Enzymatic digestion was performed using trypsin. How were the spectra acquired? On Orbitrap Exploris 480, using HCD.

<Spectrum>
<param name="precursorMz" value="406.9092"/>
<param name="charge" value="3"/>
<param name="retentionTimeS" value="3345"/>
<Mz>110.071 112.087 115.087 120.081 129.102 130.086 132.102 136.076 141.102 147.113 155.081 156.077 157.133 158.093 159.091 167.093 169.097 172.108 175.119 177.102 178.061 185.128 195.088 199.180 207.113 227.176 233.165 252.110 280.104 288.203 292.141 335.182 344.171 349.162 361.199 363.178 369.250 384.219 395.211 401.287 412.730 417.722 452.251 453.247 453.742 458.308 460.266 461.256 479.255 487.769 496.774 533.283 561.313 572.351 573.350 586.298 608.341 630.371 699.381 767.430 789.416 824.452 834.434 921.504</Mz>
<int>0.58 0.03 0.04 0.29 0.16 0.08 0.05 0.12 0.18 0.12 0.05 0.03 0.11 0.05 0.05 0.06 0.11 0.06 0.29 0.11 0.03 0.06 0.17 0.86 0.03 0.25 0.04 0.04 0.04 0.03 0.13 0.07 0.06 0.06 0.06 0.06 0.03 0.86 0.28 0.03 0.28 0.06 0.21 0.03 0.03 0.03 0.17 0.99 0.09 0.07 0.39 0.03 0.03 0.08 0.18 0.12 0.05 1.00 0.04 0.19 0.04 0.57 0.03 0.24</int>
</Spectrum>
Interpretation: IIAPGHGIVWR (0.99)
PTMs: none | Formula: C58H91N17O12 | Theoretical neutral mass: 1217.7033 Da | Precursor mass error: +2.0 ppm | Matched intensity: 76% | Backbone bonds with an ion: 9 of 10 | Observed mass: 1217.706 Da | Stretches of unproven order: none
Labelled peaks:
110.071	imm H
112.087	imm R-NH3
141.102	int. AP-CO
155.081	int. PG
157.133	int. IA-CO
158.093	y1-NH3
159.091	imm W
167.093	int. GH-CO
169.097	int. AP
175.119	y1
185.128	int. IA
195.088	int. GH
199.180	a2
227.176	b2
252.110	int. GHG
292.141	int. PGH
344.171	y2-NH3
349.162	int. PGHG
361.199	y2
363.178	int. APGH
384.219	y6^2
412.730	y7^2
460.266	y3
461.256	y8^2
496.774	y9^2
561.313	int. PGHGIV
573.350	y4
630.371	y5
767.430	y6
824.452	y7
921.504	y8